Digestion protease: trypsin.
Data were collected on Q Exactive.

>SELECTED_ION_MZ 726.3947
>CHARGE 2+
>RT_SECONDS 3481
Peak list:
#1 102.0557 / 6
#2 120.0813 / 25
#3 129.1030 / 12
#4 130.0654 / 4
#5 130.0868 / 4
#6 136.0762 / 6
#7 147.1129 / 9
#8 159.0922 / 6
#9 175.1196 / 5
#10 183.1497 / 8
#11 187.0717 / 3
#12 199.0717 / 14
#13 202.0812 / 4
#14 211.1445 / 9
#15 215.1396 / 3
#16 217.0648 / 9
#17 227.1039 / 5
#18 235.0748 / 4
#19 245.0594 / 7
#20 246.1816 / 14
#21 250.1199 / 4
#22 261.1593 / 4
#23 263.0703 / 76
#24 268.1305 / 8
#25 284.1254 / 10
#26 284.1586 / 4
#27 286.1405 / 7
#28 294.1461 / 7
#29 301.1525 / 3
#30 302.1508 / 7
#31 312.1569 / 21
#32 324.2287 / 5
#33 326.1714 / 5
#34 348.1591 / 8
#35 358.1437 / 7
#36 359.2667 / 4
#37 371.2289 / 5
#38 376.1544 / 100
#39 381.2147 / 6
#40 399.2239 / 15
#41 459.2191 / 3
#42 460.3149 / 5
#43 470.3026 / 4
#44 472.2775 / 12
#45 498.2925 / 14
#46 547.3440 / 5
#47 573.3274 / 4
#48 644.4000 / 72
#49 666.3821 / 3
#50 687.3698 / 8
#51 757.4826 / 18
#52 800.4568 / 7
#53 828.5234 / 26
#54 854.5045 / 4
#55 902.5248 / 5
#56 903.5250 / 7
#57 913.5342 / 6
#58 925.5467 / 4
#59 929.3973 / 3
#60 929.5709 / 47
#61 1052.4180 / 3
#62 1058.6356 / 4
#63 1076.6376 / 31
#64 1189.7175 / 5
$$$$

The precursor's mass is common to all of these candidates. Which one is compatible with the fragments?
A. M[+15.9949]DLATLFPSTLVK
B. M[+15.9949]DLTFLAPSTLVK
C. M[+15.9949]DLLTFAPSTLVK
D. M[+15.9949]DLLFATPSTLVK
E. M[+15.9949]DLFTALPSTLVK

Answer: E

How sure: 99%
Fragment ions: Imm-F (120.0813), y(1)-H2O (129.1030), y(1)-NH3 (130.0868), y(1) (147.1129), internal-LP-CO (183.1497), b(2)-CH4SO (199.0717), internal-LP (211.1445), internal-TL (215.1396), a(2) (235.0748), b(2)-H2O (245.0594), y(2) (246.1816), internal-LF (261.1593), b(2) (263.0703), internal-PST-H2O (268.1305), internal-PST (286.1405), b(3)-CH4SO (312.1569), a(3) (348.1591), b(3)-H2O (358.1437), y(3) (359.2667), b(3) (376.1544), internal-LPST (399.2239), y(4) (460.3149), internal-PSTLV (498.2925), y(5) (547.3440), y(6) (644.4000), y(7) (757.4826), y(8) (828.5234), y(9) (929.5709), y(10)-H2O (1058.6356), y(10) (1076.6376), y(11) (1189.7175)